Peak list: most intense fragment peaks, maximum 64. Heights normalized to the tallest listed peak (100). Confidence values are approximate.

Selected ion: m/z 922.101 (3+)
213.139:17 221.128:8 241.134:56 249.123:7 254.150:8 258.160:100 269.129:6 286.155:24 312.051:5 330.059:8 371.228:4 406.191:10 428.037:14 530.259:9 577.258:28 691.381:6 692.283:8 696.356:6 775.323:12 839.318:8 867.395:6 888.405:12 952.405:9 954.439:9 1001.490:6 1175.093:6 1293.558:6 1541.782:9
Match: WVEGLTFLGESASGHQILM[Oxidation]DGNSGDK
Estimated confidence: 0.30
Other contenders: WVEGLTFIGESASGHQILM[Oxidation]DGNSGDK, 0.30
Peak assignments (top candidate):
221.128 → int(TF-CO)
249.123 → int(TF)
258.160 → a2
286.155 → b2
406.191 → y4
577.258 → y6
692.283 → y7
775.323 → y8-CH4SO
839.318 → y8
888.405 → y9-CH4SO
952.405 → y9
1001.490 → y10-CH4SO

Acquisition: Phosphopeptide enrichment by HAMMOC; proteomics LC-MS/MS processed with MaxQuant. The protein sample was treated with trypsin for digestion.